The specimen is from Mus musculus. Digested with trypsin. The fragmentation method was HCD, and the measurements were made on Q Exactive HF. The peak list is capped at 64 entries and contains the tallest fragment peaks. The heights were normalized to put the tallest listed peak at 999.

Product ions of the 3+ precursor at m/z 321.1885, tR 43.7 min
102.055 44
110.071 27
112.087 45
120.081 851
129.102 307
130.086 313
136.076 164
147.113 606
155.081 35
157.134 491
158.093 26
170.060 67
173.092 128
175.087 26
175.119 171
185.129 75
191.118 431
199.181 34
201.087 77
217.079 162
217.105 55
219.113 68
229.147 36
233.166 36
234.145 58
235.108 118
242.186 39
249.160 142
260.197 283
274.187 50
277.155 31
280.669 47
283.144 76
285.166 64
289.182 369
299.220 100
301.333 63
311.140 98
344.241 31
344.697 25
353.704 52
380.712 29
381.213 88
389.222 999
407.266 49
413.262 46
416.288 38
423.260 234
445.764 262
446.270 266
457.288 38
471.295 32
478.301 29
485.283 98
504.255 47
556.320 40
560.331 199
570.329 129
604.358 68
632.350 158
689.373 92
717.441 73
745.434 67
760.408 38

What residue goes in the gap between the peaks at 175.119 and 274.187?
The match is valine (V): gap 99.068, residue mass 99.068.

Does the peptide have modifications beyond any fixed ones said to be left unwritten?
The answer is no.

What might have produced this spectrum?
ALAEFRVR
Est. probability: 90%

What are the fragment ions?
175.119 (y1+), 274.187 (y2+), 289.182 (y4++), 353.704 (y5++), 389.222 (y6++), 445.764 (y7++), 185.129 (b2+), 344.697 (b6++), 158.093 (y1-NH3+), 413.262 (y3-NH3+), 560.331 (y4-NH3+), 280.669 (y4-NH3++), 689.373 (y5-NH3+), 760.408 (y6-NH3+), 380.712 (y6-NH3++), 157.134 (a2+), 173.092 (internal-AE-CO), 201.087 (internal-AE), 504.255 (internal-AEFR), 102.055 (immonium E), 112.087 (immonium R-NH3), 120.081 (immonium F)
Another precursor seems to contribute: AGRISAFLK (3+, m/z 321.53): 147.113 (y1+), 260.197 (y2+), 285.166 (b3+), 407.266 (y3+), 478.301 (y4+), 485.283 (b5+), 556.320 (b6+)